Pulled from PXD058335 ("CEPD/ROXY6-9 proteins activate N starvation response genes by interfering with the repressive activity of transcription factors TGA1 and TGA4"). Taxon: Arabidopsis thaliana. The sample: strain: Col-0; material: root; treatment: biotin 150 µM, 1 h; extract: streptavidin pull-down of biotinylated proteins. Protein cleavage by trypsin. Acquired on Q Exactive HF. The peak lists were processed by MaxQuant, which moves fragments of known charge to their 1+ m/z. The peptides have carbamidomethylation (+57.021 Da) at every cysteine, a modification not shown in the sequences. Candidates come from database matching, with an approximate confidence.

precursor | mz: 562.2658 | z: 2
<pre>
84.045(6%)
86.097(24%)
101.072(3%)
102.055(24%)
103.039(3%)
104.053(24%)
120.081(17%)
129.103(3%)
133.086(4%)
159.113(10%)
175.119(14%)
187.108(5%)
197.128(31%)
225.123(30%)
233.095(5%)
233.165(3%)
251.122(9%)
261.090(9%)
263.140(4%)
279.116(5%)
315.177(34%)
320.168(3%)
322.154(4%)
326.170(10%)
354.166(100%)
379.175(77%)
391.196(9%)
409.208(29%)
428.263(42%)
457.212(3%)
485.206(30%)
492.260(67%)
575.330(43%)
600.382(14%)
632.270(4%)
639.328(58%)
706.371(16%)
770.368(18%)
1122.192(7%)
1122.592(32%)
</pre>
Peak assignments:
| m/z | ion |
|---|---|
| 354.166 | b3 |
| 379.175 | y3 |
| 492.260 | y4 |
| 639.328 | y5 |
| 575.330 | y5-CH4SO |
| 428.263 | y4-CH4SO |
| 315.177 | y3-CH4SO |
| 197.128 | a2 |
| 225.123 | b2 |
| 485.206 | b4 |
| 86.097 | immonium L/I |
| 102.055 | immonium E |
| 104.053 | immonium M |
| 770.368 | y6 |
| 120.081 | immonium F |
| 706.371 | y6-CH4SO |
| 175.119 | y1 |
| 326.170 | a3 |
| 261.090 | internal EM |
| 251.122 | internal MF-CO |
| 84.045 | a1 |
| 279.116 | internal MF |
| 233.095 | internal EM-CO |
| 632.270 | b5 |
| 322.154 | y2 |
| 320.168 | y5²⁺ |
| 457.212 | a4 |
| 101.072 | immonium Q |
Ranked matches:
* (pyro)-QLEMFLGM(ox)R	99%
Calculated mass: 1122.5202 Da
Precursor error: -2.8 ppm
Explained intensity: 85%
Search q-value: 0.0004
Neutral mass: 1122.517 Da